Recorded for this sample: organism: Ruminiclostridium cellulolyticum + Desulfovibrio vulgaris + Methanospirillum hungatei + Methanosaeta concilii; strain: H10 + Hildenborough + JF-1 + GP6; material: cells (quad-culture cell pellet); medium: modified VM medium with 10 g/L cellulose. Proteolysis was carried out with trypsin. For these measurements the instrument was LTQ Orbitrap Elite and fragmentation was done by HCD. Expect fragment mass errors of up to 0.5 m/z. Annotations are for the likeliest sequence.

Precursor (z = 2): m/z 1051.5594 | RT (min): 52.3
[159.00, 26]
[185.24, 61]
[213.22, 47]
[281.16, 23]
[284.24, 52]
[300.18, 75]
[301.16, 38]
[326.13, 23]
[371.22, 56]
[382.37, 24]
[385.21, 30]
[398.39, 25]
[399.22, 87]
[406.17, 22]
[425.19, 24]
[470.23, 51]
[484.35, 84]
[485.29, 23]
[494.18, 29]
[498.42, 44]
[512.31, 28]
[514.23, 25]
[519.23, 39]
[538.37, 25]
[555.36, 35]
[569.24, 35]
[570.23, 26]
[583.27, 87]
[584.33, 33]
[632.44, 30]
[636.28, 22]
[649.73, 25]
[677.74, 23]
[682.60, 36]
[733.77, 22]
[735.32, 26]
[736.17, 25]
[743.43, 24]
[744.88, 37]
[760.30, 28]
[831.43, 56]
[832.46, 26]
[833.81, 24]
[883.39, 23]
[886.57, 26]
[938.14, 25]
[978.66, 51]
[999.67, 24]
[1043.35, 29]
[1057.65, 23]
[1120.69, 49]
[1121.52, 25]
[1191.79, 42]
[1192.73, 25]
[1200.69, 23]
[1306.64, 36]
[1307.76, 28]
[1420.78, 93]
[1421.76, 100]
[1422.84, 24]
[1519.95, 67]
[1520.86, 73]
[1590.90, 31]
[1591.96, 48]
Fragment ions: 519.23 y5, 632.44 y6, 760.30 y7, 831.43 y8, 978.66 y9, 1120.69 y11, 1191.79 y12, 1306.64 y13, 1420.78 y14, 1519.95 y15, 1590.90 y16, 213.22 b2, 284.24 b3, 399.22 b4, 512.31 b5, 583.27 b6, 682.60 b7, 743.43 y7-NH3, 494.18 b5-H2O, 185.24 a2, 484.35 a5, 555.36 a6, 883.39 a9, 584.33 b6 isotope, 832.46 y8 isotope, 1121.52 y11 isotope, 1192.73 y12 isotope, 1307.76 y13 isotope, 1421.76 y14 isotope, 1520.86 y15 isotope
Top candidate: VLADLAVNDAAAFAQLAETAK 99%
Molecular formula: C93H152N24O31
Theoretical neutral mass: 2101.1055 Da
Share of listed intensity explained: 58%
Protein's organism: Ruminiclostridium cellulolyticum
Order not shown by the fragments: V1-L2, A17-K21